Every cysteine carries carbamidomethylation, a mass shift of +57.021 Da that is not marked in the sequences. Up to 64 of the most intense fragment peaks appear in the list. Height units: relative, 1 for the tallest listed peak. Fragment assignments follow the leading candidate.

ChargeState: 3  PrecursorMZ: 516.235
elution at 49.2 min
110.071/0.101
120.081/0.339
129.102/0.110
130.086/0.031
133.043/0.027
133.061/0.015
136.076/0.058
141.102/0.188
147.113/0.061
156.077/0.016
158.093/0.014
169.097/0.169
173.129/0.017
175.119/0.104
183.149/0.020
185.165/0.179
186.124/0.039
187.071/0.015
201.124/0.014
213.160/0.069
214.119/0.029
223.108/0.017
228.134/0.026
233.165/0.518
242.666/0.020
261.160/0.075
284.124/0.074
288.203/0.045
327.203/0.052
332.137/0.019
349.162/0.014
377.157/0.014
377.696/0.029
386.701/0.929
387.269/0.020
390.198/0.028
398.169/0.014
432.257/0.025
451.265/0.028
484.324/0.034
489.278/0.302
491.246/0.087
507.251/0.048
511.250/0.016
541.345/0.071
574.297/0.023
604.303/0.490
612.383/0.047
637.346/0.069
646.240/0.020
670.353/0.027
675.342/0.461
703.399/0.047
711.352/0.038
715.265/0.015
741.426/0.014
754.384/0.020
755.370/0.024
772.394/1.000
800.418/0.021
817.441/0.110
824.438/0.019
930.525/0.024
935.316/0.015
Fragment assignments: 110.071 is immonium H, 120.081 is immonium F, 133.043 is immonium C(cam), 158.093 is y1-NH3+, 175.119 is y1+, 242.666 is y4++, 387.269 is y3+, 484.324 is y4+, 541.345 is y5+, 612.383 is y6+, 646.240 is b6+, 741.426 is y7+, 935.316 is b8+
Match: SGCHGFCEAGPLVR (confidence 0.90)
PTMs: only the fixed ones
Formula: C64H99N21O20S2
Theoretical neutral mass: 1545.6817 Da
Backbone bonds with an ion: 7 of 13
Residues whose order the peaks leave open: S1-F6, L12-V13
Probably mixed in: VLNVITNEK [z=2] - 147.113 is y1+, 213.160 is b2+, 327.203 is b3+, 390.198 is y3+, 491.246 is y4+, 703.399 is y6+, 817.441 is y7+, 930.525 is y8+

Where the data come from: Peptides were produced with trypsin as the protease. Note that the data were acquired on Orbitrap Exploris 480 with HCD fragmentation.